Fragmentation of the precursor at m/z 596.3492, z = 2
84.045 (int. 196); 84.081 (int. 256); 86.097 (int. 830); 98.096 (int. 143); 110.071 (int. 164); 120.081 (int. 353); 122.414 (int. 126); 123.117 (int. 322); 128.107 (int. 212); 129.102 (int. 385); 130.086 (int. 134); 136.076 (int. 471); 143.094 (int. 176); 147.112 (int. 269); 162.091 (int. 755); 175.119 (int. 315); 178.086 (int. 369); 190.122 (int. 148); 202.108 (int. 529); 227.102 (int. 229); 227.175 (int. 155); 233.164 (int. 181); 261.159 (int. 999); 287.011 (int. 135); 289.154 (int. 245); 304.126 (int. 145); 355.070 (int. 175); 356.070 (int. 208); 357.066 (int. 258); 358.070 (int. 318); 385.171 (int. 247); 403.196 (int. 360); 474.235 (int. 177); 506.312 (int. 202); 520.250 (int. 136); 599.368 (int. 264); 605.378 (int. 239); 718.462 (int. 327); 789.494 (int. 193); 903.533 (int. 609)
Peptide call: (+26.02)-VYNALVAFIR (highly likely)
PTMs: an acetaldehyde adduct on the N-terminus
Explained intensity: 46%
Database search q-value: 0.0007
Protein's organism: Mus musculus
Observed mass: 1190.684 Da
Stretches of unproven order: V1-Y2, A7-I9
Identified fragments:
84.045 (int. 196) (?); 84.081 (int. 256) (?); 86.097 (int. 830) (Imm-L/I); 98.096 (int. 143) (a1+); 110.071 (int. 164) (?); 120.081 (int. 353) (Imm-F); 122.414 (int. 126) (?); 123.117 (int. 322) (?); 128.107 (int. 212) (?); 129.102 (int. 385) (?); 130.086 (int. 134) (?); 136.076 (int. 471) (Imm-Y); 143.094 (int. 176) (?); 147.112 (int. 269) (?); 162.091 (int. 755) (?); 175.119 (int. 315) (y1+); 178.086 (int. 369) (?); 190.122 (int. 148) (?); 202.108 (int. 529) (?); 227.102 (int. 229) (?); 227.175 (int. 155) (?); 233.164 (int. 181) (?); 261.159 (int. 999) (a2+); 287.011 (int. 135) (?); 289.154 (int. 245) (b2+); 304.126 (int. 145) (?); 355.070 (int. 175) (?); 356.070 (int. 208) (?); 357.066 (int. 258) (?); 358.070 (int. 318) (?); 385.171 (int. 247) (?); 403.196 (int. 360) (b3+); 474.235 (int. 177) (b4+); 506.312 (int. 202) (y4+); 520.250 (int. 136) (?); 599.368 (int. 264) (?); 605.378 (int. 239) (y5+); 718.462 (int. 327) (y6+); 789.494 (int. 193) (y7+); 903.533 (int. 609) (y8+)

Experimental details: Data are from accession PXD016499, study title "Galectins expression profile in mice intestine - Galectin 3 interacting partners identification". The specimen is from Mus musculus. The sample: strain: C57BL/6; material: jejunum enterocytes. The proteins were cleaved with trypsin. For these spectra the fragmentation method was HCD.